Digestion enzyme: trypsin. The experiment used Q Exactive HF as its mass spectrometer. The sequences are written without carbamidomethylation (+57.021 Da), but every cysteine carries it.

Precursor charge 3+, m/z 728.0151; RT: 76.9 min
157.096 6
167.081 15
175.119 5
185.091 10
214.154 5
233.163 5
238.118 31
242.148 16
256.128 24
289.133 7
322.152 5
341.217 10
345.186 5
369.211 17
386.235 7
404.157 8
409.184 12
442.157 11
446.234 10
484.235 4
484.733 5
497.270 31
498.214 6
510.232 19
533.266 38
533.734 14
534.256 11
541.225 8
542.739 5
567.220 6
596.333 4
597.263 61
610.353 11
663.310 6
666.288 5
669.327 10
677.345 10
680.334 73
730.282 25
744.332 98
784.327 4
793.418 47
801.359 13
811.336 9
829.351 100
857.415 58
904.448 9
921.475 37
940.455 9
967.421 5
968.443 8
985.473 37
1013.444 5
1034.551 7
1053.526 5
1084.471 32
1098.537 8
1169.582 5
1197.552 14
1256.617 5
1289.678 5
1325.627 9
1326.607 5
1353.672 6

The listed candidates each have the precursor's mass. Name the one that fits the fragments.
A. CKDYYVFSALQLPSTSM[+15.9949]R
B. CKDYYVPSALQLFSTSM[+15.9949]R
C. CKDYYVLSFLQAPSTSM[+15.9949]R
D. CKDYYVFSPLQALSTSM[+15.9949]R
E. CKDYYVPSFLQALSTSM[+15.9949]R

CKDYYVPSALQLFSTSM[+15.9949]R (B). Number of matched b and y ions: 12 for A, 22 for B, 12 for C, 12 for D and 15 for E.

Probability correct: 0.99
Peak identities: 157.10 is PS-CO internal, 167.08 is PS-H2O internal, 175.12 is y(1), 185.09 is PS internal, 214.15 is LQ-CO internal, 238.12 is PSA-H2O internal, 242.15 is LQ internal, 256.13 is PSA internal, 289.13 is b(2), 322.15 is y(2), 345.19 is y(3)-CH4SO, 369.21 is PSAL internal, 404.16 is b(3), 409.18 is y(3), 442.16 is DYY internal, 446.23 is y(4)-CH4SO, 484.24 is y(8)-H2O 2+, 484.73 is y(8)-H2O 2+ isotope, 497.27 is PSALQ internal, 498.21 is b(8)-H2O 2+, 510.23 is y(4), 533.27 is y(5)-CH4SO, 533.73 is b(9)-H2O 2+, 541.23 is DYYV internal, 542.74 is b(9) 2+, 567.22 is b(4), 597.26 is y(5), 610.35 is PSALQL internal, 663.31 is b(11) 2+, 677.35 is y(12) 2+, 680.33 is y(6)-CH4SO, 730.28 is b(5), 744.33 is y(6), 793.42 is y(7)-CH4SO, 801.36 is a(6), 811.34 is b(6)-H2O, 829.35 is b(6), 857.42 is y(7), 921.48 is y(8)-CH4SO, 968.44 is y(8)-NH3, 985.47 is y(8), 1013.44 is b(8), 1034.55 is y(9)-CH4SO, 1084.47 is b(9), 1169.58 is y(10), 1197.55 is b(10), 1256.62 is y(11), 1289.68 is y(12)-CH4SO, 1353.67 is y(12)